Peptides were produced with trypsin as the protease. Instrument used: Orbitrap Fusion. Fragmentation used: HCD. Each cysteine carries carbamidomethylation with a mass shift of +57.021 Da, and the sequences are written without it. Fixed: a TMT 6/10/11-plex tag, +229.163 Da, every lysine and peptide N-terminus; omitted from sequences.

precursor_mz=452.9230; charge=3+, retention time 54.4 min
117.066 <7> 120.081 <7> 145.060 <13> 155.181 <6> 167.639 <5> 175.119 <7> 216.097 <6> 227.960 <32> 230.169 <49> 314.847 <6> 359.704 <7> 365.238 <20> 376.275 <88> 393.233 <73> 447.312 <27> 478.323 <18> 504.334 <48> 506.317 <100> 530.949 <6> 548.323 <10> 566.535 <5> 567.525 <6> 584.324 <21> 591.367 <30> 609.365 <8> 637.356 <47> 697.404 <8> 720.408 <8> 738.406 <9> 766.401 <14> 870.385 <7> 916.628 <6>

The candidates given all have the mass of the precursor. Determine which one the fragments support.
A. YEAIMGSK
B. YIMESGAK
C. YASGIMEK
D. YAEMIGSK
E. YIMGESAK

Selected: B, YIMESGAK. b and y ions with a match: 2 for A, 9 for B, 2 for C, 2 for D and 6 for E.

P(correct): 99%
Assignments: b2 506.317; y1 376.275; b1 393.233; intact tag 230.169; y3 504.334; b3 637.356; y4 591.367; y2 447.312; a1 365.238; a2 478.323; b4 766.401; int SG 145.060; a4 738.406; a3 609.365; y5 720.408; int SG-28 117.066; int SGA 216.097